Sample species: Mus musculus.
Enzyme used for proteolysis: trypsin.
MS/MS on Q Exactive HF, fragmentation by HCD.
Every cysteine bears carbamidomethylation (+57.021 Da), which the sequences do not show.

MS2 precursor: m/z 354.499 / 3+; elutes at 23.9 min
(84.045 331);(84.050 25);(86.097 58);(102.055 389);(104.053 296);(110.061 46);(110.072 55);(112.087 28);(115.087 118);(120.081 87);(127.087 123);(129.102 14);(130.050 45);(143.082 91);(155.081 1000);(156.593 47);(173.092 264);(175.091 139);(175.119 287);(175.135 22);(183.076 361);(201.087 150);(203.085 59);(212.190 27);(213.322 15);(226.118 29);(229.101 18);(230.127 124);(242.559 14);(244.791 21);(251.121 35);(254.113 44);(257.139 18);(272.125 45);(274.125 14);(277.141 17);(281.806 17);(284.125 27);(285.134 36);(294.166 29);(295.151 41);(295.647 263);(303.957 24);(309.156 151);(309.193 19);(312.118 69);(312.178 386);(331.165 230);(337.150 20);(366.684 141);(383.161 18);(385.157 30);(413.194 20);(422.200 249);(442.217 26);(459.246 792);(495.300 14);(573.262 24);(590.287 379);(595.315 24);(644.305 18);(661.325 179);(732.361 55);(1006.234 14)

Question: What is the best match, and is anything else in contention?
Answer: EAEAAMFHR
Estimated probability: 99%

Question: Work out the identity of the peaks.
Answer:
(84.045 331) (immonium E-H2O);(84.050 25) (none);(86.097 58) (none);(102.055 389) (a1);(104.053 296) (immonium M);(110.061 46) (none);(110.072 55) (immonium H);(112.087 28) (immonium R-NH3);(115.087 118) (internal AA-CO);(120.081 87) (immonium F);(127.087 123) (none);(129.102 14) (none);(130.050 45) (none);(143.082 91) (internal AA);(155.081 1000) (none);(156.593 47) (y2++);(173.092 264) (a2);(175.091 139) (internal AM-CO);(175.119 287) (y1);(175.135 22) (none);(183.076 361) (b2-H2O);(201.087 150) (b2);(203.085 59) (internal AM);(212.190 27) (none);(213.322 15) (none);(226.118 29) (none);(229.101 18) (none);(230.127 124) (y3++);(242.559 14) (none);(244.791 21) (y6+++);(251.121 35) (none);(254.113 44) (internal AEA-H2O);(257.139 18) (internal FH-CO);(272.125 45) (internal AEA);(274.125 14) (none);(277.141 17) (none);(281.806 17) (none);(284.125 27) (none);(285.134 36) (internal FH);(294.166 29) (y2-H2O);(295.151 41) (y2-NH3);(295.647 263) (y4++);(303.957 24) (none);(309.156 151) (none);(309.193 19) (none);(312.118 69) (b3-H2O);(312.178 386) (y2);(331.165 230) (y5++);(337.150 20) (none);(366.684 141) (y6++);(383.161 18) (none);(385.157 30) (none);(413.194 20) (none);(422.200 249) (y7-H2O++);(442.217 26) (y3-NH3);(459.246 792) (y3);(495.300 14) (none);(573.262 24) (y4-NH3);(590.287 379) (y4);(595.315 24) (none);(644.305 18) (none);(661.325 179) (y5);(732.361 55) (y6);(1006.234 14) (none)